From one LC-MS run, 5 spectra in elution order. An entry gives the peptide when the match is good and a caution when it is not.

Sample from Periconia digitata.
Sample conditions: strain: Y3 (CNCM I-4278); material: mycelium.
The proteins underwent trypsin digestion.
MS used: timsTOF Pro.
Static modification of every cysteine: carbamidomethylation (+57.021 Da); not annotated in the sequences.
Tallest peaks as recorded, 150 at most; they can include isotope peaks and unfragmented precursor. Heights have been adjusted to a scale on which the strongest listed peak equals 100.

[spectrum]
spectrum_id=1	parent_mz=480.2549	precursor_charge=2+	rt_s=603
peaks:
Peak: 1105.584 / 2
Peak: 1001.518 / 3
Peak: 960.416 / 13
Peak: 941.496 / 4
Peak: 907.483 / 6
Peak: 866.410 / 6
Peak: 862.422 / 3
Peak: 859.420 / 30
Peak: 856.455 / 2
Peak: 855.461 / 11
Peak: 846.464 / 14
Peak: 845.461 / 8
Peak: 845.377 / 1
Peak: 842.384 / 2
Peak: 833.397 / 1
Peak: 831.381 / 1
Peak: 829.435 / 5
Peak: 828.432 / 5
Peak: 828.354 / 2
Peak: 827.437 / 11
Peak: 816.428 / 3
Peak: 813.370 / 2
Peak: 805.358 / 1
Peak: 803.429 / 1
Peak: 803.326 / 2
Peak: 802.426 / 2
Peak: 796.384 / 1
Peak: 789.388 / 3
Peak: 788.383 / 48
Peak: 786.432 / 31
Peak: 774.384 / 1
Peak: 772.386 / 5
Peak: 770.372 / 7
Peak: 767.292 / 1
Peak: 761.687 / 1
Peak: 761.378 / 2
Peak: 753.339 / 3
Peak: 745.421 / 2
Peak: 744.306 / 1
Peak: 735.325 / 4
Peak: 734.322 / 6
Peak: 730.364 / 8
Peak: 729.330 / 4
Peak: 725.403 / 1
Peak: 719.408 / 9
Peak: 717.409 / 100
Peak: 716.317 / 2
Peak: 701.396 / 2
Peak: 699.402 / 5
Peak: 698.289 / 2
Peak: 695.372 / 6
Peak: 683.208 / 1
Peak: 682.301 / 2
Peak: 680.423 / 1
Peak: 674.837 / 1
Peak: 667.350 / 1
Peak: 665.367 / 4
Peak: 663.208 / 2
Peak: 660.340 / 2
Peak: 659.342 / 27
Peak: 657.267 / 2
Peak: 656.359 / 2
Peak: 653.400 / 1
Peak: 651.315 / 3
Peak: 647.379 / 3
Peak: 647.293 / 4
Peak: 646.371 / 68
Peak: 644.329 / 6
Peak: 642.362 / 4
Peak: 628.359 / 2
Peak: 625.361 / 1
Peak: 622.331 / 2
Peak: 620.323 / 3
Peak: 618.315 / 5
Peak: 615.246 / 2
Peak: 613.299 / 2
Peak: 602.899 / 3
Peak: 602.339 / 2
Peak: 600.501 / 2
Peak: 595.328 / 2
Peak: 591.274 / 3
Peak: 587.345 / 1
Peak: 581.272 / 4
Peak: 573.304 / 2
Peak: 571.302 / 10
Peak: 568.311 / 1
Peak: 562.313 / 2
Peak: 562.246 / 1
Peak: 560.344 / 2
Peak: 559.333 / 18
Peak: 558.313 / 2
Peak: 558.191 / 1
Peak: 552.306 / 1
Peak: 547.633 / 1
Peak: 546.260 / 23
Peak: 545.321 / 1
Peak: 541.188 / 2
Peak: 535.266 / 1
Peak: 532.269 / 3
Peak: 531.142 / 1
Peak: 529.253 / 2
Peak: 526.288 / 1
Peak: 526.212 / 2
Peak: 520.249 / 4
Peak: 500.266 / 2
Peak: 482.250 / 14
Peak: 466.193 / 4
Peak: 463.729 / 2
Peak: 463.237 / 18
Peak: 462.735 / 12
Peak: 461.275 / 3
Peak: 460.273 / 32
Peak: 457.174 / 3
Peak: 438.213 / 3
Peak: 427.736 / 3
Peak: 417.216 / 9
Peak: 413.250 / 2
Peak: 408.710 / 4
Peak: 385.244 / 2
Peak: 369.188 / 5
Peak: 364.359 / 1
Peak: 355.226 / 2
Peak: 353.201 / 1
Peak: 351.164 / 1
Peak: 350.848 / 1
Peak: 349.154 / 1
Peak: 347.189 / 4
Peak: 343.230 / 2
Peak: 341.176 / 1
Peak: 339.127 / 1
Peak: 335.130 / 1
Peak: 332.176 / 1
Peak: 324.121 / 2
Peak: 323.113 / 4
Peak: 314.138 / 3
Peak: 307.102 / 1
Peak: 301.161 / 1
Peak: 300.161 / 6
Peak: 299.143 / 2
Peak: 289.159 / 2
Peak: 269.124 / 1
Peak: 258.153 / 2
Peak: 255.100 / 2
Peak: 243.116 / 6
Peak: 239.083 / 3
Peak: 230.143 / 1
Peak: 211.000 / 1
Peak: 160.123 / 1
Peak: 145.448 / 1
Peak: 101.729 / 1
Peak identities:
  717.41 y7
  646.37 y6
  460.27 y4
  559.33 y5
  845.46 y8
  699.40 y7-H2O
  347.19 y3
  647.38 y6 iso1
  461.28 y4 iso1
  628.36 y6-H2O
  796.38 b8-NH3
Best hit: NQASVLAEK
Certainty: 85%
Calculated monoisotopic mass: 958.5084 Da; Precursor mass error: -13.7 ppm; Taxon: Periconia digitata; Observed mass: 958.495 Da
Probably mixed in: VAELEGANR, charge 2, m/z 479.75; its peaks: y2 289.16, y4 417.22, y5 546.26, y6 659.34, y7 788.38, y8 859.42

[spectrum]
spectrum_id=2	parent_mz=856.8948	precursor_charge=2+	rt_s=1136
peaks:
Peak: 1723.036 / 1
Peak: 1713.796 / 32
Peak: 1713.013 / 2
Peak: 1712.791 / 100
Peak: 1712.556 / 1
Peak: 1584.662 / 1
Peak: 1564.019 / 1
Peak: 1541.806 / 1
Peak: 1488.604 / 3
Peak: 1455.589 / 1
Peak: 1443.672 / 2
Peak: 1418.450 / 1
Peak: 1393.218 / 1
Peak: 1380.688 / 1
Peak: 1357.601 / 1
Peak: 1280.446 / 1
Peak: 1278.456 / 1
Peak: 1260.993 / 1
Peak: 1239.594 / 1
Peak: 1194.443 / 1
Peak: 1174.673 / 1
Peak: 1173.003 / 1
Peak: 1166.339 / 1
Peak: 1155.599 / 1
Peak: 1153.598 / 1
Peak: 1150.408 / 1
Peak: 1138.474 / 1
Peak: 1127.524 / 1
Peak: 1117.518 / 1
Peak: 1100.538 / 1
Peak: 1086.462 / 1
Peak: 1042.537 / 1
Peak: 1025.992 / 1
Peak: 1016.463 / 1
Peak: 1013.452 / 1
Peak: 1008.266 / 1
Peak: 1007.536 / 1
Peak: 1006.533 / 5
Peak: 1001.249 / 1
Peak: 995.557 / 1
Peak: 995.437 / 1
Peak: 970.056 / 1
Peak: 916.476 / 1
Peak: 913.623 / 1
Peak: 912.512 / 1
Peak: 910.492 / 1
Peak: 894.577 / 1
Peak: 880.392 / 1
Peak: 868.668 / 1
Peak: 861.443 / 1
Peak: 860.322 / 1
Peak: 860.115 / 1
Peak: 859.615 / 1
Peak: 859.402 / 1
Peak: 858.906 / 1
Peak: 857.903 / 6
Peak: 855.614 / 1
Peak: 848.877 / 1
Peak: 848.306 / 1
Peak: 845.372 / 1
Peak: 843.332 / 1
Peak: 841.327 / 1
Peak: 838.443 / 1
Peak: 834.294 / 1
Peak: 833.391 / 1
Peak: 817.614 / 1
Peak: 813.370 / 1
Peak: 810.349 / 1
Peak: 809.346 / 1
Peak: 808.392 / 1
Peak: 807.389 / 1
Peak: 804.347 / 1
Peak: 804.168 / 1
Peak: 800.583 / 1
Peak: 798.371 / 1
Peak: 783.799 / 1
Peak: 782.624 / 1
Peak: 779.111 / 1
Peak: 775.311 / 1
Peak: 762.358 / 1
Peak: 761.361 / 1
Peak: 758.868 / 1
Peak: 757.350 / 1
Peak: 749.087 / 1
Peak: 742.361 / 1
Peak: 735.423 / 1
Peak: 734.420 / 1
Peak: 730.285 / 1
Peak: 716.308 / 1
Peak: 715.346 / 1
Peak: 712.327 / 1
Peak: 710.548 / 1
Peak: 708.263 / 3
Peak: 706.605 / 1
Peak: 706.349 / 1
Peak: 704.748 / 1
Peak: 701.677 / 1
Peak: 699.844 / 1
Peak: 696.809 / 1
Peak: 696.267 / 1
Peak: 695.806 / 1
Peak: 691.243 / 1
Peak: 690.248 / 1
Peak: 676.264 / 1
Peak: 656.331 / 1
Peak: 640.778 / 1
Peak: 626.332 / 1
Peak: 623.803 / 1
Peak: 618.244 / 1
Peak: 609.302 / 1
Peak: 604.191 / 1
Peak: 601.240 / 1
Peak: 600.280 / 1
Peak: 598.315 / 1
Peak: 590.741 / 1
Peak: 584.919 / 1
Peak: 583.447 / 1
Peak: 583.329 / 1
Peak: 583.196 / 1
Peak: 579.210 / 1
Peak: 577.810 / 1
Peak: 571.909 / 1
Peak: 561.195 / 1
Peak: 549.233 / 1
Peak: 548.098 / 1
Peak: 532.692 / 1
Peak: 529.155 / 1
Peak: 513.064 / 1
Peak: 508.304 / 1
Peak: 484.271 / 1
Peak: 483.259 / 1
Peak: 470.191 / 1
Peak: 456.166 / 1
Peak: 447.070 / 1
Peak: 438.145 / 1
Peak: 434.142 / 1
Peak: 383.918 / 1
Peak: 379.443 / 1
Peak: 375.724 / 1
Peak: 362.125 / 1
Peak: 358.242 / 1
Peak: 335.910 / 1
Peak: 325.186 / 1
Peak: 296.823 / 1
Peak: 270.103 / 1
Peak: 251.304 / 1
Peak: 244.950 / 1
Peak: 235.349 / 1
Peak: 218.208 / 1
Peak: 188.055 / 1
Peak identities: nothing assigned
Best hit: no reliable match
Observed mass: 1711.775 Da

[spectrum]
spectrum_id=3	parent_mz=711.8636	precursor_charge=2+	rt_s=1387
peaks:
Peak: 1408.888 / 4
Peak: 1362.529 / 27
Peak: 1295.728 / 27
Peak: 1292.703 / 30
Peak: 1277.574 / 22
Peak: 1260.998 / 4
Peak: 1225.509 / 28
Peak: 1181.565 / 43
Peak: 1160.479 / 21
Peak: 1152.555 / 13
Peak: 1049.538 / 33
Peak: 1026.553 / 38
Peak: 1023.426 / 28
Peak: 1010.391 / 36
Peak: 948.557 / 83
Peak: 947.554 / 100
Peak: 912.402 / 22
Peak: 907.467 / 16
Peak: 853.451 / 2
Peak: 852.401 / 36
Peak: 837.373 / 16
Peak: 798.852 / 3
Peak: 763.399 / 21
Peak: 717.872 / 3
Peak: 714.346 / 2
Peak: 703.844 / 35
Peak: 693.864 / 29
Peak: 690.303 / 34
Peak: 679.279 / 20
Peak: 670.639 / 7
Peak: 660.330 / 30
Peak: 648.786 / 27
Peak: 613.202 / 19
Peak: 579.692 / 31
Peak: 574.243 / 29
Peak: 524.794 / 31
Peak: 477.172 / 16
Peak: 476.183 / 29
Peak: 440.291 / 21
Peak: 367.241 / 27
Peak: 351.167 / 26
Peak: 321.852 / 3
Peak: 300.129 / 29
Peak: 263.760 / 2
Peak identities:
  947.55 y9
  948.56 y9 iso1
  476.18 b5
  912.40 b9
  440.29 y4
Best hit: MAGDTPEPIAPVPK
Certainty: 25%
Observed mass: 1421.713 Da

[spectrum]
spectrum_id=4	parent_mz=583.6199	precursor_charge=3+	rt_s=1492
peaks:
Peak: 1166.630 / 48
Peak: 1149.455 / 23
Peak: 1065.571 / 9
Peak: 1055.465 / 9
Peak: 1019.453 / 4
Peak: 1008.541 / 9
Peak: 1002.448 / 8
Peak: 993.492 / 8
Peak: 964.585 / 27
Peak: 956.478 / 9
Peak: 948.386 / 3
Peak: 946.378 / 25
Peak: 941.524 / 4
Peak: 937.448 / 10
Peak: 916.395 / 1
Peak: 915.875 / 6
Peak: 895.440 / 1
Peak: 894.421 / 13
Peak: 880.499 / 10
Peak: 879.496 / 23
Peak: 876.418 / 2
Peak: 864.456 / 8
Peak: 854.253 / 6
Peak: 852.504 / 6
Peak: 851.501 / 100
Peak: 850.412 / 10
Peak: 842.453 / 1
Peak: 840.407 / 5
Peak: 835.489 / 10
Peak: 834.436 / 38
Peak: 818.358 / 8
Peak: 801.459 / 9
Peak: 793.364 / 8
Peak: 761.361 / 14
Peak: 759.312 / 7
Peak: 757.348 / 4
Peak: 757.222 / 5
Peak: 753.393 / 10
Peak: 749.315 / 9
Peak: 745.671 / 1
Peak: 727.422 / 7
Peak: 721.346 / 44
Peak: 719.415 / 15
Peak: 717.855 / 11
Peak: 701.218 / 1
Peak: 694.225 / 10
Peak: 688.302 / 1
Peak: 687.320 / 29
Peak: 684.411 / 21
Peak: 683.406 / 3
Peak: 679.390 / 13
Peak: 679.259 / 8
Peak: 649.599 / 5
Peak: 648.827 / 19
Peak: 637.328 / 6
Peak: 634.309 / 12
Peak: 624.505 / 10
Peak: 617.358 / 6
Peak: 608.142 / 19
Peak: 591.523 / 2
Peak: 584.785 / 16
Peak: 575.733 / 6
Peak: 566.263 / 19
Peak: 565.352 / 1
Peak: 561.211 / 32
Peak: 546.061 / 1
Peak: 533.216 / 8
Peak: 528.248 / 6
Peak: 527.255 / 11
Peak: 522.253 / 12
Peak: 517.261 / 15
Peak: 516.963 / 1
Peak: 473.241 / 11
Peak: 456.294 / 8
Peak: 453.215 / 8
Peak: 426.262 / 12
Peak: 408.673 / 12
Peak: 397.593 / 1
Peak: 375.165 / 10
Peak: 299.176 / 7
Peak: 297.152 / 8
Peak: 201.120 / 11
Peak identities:
  721.35 y6
  834.44 y7
  687.32 b6
  648.83 y11++
  408.67 b7++
  634.31 y5
  201.12 a2
  453.22 b4
Best hit: DLSHAYEVLSDSEKR
Certainty: 60%
Observed mass: 1747.838 Da

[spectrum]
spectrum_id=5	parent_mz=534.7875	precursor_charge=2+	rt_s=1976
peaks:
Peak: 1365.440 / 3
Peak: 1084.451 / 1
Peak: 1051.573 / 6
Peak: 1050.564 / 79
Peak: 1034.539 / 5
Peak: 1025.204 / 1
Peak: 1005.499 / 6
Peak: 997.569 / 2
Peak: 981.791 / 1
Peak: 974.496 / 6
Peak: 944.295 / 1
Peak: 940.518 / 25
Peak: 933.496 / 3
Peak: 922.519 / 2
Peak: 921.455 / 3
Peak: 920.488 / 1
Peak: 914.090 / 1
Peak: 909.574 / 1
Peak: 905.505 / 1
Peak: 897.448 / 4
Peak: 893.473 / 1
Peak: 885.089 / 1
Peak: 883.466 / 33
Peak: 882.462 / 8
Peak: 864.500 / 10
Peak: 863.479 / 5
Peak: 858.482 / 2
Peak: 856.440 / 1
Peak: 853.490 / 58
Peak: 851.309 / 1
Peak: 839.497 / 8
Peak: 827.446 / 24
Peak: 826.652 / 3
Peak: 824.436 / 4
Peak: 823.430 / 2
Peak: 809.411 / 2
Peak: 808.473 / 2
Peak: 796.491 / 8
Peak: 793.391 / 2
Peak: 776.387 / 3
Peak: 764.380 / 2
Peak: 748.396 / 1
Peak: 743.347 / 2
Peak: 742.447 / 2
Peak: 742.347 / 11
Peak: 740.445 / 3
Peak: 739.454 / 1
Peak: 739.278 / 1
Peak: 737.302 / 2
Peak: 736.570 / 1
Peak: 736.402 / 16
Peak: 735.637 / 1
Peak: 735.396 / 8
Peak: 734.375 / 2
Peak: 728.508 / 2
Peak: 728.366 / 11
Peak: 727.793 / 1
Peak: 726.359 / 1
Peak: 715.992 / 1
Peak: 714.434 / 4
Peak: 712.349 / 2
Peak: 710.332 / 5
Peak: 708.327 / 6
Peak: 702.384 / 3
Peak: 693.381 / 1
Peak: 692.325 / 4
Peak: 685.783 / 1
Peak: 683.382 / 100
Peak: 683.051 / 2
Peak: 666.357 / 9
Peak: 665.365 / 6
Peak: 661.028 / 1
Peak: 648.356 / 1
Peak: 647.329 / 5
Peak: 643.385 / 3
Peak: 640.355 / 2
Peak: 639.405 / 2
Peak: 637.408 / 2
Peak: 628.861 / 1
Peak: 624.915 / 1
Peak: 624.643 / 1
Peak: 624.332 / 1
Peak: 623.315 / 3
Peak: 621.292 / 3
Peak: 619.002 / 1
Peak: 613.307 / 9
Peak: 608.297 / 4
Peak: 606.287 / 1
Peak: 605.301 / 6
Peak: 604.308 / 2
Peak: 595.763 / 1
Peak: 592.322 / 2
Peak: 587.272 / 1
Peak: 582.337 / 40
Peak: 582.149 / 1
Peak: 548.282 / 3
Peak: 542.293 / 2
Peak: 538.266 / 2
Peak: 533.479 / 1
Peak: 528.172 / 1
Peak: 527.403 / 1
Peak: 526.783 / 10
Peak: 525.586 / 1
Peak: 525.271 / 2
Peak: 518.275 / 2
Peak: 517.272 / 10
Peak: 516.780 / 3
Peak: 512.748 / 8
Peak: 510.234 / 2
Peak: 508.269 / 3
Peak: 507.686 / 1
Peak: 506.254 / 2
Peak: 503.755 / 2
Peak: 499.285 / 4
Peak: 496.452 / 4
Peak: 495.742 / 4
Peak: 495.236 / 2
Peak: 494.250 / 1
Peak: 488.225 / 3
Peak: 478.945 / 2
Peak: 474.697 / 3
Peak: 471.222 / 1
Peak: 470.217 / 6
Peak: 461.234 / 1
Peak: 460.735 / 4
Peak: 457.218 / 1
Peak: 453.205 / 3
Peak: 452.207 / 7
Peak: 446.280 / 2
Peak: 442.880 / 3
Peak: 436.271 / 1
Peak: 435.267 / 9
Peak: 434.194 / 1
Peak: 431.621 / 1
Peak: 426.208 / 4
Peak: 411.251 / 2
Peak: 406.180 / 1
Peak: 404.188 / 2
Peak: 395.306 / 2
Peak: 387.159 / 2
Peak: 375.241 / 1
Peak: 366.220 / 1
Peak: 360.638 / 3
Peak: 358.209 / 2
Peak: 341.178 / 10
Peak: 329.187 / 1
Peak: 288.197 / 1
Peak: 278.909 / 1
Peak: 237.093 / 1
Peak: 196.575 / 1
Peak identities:
  683.38 y5
  853.49 y7
  582.34 y4
  940.52 y8
  666.36 y5-NH3
  435.27 y3
  470.22 b5-NH3
  665.37 y5-H2O
  922.52 y8-H2O
  471.22 b5-NH3 iso1
  288.20 y2
  436.27 y3 iso1
Best hit: QSGLTFFIR
Certainty: 80%
Observed mass: 1067.560 Da